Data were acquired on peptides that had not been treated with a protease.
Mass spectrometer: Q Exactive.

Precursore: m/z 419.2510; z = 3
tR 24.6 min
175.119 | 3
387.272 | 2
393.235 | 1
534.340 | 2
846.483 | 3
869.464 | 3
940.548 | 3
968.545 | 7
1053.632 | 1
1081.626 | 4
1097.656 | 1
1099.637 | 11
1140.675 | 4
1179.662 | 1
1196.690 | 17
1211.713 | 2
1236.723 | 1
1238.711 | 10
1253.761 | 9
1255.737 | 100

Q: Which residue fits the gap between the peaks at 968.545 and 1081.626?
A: The spacing comes out at 113.081. That corresponds to leucine or isoleucine (L/I), residue mass 113.084.

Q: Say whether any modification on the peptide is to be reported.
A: None to report.

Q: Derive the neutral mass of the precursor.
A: Taking the proton mass 1.00728 off the m/z and then multiplying by 3 gives 1254.731 Da.

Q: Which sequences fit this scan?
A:
1. RPRPNTFVIR [high]

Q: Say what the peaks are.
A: 175.119 = y1, 387.272 = y3, 393.235 = b3-NH3, 534.340 = y4, 846.483 = y7, 940.548 = a8, 968.545 = b8, 1053.632 = a9, 1081.626 = b9, 1099.637 = y9, 1255.737 = p

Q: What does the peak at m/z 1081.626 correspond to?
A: Peak m/z 1081.626 -> b9: the first 9 residues (RPRPNTFVI), charge 1+.

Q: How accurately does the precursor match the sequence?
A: Calculation gives m/z 419.2509, hence an error of +0.2 ppm.

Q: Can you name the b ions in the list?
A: b8 and b9.